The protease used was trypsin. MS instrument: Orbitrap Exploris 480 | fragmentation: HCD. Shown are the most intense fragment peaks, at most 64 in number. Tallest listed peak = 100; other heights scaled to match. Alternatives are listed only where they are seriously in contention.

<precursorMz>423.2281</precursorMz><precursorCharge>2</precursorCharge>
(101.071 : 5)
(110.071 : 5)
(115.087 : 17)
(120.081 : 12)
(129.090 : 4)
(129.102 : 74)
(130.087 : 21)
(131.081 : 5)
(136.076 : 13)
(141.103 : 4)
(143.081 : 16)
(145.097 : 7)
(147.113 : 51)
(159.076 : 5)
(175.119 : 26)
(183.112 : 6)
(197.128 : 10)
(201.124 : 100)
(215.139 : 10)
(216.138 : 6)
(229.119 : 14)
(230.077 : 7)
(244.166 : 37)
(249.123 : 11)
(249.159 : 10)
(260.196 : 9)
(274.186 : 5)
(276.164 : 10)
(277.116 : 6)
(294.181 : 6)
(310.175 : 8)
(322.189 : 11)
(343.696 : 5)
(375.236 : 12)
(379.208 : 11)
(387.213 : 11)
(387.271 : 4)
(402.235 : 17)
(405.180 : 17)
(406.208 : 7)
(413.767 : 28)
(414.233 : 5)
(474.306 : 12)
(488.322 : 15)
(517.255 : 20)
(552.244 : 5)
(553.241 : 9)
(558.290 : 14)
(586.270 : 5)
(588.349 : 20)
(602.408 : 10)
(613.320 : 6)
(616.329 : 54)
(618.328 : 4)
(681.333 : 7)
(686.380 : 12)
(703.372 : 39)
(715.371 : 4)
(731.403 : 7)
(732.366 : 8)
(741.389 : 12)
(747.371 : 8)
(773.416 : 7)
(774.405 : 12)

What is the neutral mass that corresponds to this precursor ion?
844.442 Da, obtained as 2 × (m/z − 1.00728).

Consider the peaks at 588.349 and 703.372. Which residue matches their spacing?
Gap of 115.023 observed, consistent with residue mass 115.027 for aspartate (D).

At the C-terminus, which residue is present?
The residue is arginine (R).

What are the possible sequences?
AADNSIVR 0.99

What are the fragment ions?
115.09: a2; 143.08: b2; 175.12: y1; 274.19: y2; 387.27: y3; 474.31: y4; 588.35: y5; 703.37: y6; 774.41: y7

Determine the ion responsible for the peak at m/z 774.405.
The signal at m/z 774.405 corresponds to y7, namely the last 7 residues (ADNSIVR), charge 1+.

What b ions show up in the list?
b2.

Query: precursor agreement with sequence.
Theory gives m/z 423.2274; the error is then +1.6 ppm.